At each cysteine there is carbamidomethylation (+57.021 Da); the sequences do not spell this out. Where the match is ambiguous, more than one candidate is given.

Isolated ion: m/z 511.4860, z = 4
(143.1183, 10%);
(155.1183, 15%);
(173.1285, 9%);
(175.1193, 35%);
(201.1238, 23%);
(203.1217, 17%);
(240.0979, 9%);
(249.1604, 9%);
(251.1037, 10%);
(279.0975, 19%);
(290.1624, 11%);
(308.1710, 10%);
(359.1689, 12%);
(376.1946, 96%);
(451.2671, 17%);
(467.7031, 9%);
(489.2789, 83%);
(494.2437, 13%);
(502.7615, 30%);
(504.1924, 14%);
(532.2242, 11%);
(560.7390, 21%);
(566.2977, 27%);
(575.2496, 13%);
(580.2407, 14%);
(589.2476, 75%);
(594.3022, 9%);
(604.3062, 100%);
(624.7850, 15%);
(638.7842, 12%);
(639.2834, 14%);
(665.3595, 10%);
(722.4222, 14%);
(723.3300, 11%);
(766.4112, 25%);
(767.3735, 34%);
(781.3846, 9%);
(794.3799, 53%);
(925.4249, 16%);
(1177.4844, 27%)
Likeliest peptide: GIHGEHSESEGGVYDISNR
Estimated confidence: high
Runners-up: none
Mods: none
Bonds covered: 11 of 18
Observed mass: 2041.915 Da
Peak identities:
ion	m/z
y1	175.1193
y3	376.1946
y4	489.2789
y5	604.3062
y6	767.3735
b3	308.1710
b5	494.2437
b9++	467.7031
b10++	532.2242
b11++	560.7390
b12	1177.4844
b12++	589.2476
b13++	638.7842
y3-NH3	359.1689
b3-H2O	290.1624
b12-H2O++	580.2407
a2	143.1183
IS-CO internal	173.1285
IS internal	201.1238
YD-CO internal	251.1037
YD internal	279.0975
b13++ 13C	639.2834

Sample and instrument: Peptides were generated by digestion with trypsin. Fragmentation used: HCD.